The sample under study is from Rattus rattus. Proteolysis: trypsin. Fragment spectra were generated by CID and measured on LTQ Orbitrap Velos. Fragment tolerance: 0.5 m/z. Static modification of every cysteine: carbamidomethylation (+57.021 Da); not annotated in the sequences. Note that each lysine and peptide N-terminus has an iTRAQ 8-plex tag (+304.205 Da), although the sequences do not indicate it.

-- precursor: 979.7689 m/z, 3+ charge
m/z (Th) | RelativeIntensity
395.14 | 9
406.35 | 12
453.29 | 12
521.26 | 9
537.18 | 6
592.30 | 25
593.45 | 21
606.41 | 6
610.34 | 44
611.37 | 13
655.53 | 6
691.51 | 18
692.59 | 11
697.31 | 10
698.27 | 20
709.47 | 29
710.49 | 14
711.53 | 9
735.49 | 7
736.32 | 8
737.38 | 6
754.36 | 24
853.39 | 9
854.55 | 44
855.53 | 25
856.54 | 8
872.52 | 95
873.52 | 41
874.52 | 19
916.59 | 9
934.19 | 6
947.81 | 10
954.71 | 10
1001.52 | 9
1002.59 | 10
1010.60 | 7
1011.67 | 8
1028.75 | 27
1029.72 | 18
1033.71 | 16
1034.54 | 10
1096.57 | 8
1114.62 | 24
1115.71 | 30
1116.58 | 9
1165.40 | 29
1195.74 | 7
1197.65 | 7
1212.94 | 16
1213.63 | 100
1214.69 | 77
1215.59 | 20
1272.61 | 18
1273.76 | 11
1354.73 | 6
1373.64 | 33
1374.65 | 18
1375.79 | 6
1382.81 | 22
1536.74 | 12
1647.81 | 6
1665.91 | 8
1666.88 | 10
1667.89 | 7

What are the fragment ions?
y3: 395.14
y5: 610.34
y6: 709.47
y7: 872.52
y9: 1028.75
b1: 406.35
b2: 521.26
b5: 854.55
b6: 1001.52
b7: 1114.62
b8: 1213.63
b9: 1373.64
b10: 1536.74
b11: 1665.91
y5-H2O: 592.30
y6-H2O: 691.51
y9-H2O: 1010.60
b7-H2O: 1096.57
b8-H2O: 1195.74
b11-H2O: 1647.81
b15 2+ or y17-H2O 2+: 1033.71
y5 M+1: 611.37
y6 M+1: 710.49
b5 M+1: 855.53
y7 M+1: 873.52
y9 M+1: 1029.72
b8 M+1: 1214.69
b9 M+1: 1374.65
b11 M+1: 1666.88

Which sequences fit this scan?
1) TDGM(ox)EM(ox)LVCYEDEGVYVNTYGR [0.99]

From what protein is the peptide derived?
non-specific serine/threonine protein kinase (Tnik, A0A0G2K490, Rattus norvegicus), residues 1249 to 1270.

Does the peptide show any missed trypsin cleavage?
The peptide contains none.

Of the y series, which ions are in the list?
y3, y5, y6, y7 and y9.